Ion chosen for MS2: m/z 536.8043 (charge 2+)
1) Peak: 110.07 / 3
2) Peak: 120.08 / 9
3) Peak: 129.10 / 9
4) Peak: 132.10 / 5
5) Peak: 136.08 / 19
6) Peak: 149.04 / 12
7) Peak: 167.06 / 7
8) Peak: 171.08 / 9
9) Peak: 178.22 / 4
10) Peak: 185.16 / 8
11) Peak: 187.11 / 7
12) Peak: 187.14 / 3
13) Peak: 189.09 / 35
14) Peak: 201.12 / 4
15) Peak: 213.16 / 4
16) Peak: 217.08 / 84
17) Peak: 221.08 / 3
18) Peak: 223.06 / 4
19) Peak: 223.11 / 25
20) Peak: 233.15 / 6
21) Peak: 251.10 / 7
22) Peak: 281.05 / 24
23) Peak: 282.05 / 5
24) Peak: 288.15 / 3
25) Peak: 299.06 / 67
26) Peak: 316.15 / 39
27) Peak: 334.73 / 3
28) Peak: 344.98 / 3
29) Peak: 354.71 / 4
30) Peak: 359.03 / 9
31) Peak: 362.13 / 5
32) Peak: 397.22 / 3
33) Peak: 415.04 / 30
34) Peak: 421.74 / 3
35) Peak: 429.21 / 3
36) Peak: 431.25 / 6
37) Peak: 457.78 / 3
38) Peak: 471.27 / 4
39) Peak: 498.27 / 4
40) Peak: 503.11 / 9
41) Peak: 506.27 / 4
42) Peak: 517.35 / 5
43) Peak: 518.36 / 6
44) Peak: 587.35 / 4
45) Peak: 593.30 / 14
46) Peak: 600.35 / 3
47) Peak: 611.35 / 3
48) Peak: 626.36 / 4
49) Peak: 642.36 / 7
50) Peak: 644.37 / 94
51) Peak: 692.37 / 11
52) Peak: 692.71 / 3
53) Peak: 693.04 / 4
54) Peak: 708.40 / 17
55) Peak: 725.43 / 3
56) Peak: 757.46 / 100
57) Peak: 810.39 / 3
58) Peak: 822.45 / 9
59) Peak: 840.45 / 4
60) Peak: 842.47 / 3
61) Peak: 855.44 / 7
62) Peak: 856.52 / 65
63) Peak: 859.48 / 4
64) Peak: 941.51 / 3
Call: SEVLGRPTTL (prob. 0.99)
Elemental formula: C46H81N13O16
Precursor mass error: +1.5 ppm
Peaks accounted for:
132.10 y1
185.16 VL-CO internal
189.09 a2
213.16 VL internal
217.08 b2
233.15 y2
288.15 a3
316.15 b3
431.25 y4
587.35 y5
626.36 y6-H2O
642.36 b6
644.37 y6
757.46 y7
822.45 b8-H2O
840.45 b8
856.52 y8
941.51 b9

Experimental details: The sample derives from Homo sapiens. The peptides were measured without protease digestion. Fragmentation by HCD; spectra measured on Orbitrap Fusion Lumos.